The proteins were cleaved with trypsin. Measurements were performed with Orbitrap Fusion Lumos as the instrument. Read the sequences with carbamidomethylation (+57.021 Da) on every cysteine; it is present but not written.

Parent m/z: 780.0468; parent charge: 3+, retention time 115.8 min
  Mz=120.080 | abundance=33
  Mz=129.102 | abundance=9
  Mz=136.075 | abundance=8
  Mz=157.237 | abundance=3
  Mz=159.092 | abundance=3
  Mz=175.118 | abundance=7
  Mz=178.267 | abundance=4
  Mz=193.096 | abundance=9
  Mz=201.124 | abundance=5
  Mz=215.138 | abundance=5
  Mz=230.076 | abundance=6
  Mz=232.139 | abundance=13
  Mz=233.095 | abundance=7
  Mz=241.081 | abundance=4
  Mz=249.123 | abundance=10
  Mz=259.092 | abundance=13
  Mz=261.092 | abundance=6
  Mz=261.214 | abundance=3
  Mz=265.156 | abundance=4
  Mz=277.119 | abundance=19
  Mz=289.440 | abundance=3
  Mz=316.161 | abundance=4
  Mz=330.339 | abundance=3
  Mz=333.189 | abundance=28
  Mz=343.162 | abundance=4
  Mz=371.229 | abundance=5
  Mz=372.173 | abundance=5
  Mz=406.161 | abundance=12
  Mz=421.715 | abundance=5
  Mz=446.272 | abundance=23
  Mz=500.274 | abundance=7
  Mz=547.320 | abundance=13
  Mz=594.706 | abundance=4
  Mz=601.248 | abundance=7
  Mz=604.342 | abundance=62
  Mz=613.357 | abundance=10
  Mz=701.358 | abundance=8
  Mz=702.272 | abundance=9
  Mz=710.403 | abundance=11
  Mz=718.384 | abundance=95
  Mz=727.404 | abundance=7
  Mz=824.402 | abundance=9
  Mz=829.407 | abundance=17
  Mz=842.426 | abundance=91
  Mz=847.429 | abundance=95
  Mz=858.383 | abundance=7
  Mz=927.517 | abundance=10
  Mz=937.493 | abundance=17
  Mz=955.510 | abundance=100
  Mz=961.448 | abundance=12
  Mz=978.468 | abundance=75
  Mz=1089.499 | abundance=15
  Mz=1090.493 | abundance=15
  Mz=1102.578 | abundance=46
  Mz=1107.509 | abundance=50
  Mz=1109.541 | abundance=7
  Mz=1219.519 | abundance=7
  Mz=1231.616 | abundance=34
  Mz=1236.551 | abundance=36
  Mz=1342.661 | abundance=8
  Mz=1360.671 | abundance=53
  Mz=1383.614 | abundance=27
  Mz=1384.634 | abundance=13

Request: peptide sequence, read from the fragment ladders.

Precursor (3+) at m/z 780.0468: neutral mass 2337.119 Da.

y ions: C-terminus first, starting mass water plus a proton (19.018):
y1 175.118: +156.100 = R
y2 232.139: +57.021 = G
y3 333.189: +101.050 = T
y4 446.272: +113.083 = L/I
y5 547.320: +101.048 = T
y6 604.342: +57.022 = G
y7 718.384: +114.042 = N
y8 847.429: +129.045 = E
y9 978.468: +131.039 = M
y10 1107.509: +129.041 = E
y11 1236.551: +129.042 = E
y12 1383.614: +147.063 = F
Whole peptide (MH+) minus the last y ion: 954.51 = a stretch of undetermined residues

b series | from N-terminus | start H+ (1.007):
b? 371.229: +370.222 = a stretch of undetermined residues
b? 500.274: +129.045 = E
b? 613.357: +113.083 = L/I
b? 727.404: +114.047 = N
b? 842.426: +115.022 = D
b? 955.510: +113.084 = L/I
b? 1102.578: +147.068 = F
b? 1231.616: +129.038 = E
b? 1360.671: +129.055 = E

Partial sequence: <370.222>ELNDLFEEMENGTLTGR. Any L could be I.

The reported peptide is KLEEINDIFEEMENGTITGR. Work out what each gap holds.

370.222 Da is KLE, whose residues add up to 370.222.
Total: 2337.116 Da calculated, 2337.119 Da from the precursor.

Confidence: firm, 99%
Explained peaks: {"y1": 175.118, "y2": 232.139, "y3": 333.189, "y4": 446.272, "y5": 547.320, "y6": 604.342, "y7": 718.384, "y8": 847.429, "y9": 978.468, "y10": 1107.509, "y11": 1236.551, "y12": 1383.614, "b3": 371.229, "b4": 500.274, "b5": 613.357, "b6": 727.404, "b7": 842.426, "b7^2+": 421.715, "b8": 955.510, "b9": 1102.578, "b10": 1231.616, "b11": 1360.671, "y3-NH3": 316.161, "y5-H2O^2+": 265.156, "y7-NH3": 701.358, "y8-H2O": 829.407, "y9-NH3": 961.448, "y10-H2O": 1089.499, "y10-NH3": 1090.493, "y11-NH3": 1219.519, "b8-H2O": 937.493, "b11-H2O": 1342.661, "a8": 927.517, "TI internal": 215.138, "ND internal": 230.076, "EM-CO internal": 233.095, "EE-H2O internal": 241.081, "FE-CO internal": 249.123, "EE internal": 259.092, "EM internal": 261.092, "FE internal": 277.119, "IND internal": 343.162, "FEE internal": 406.161, "imm F": 120.080}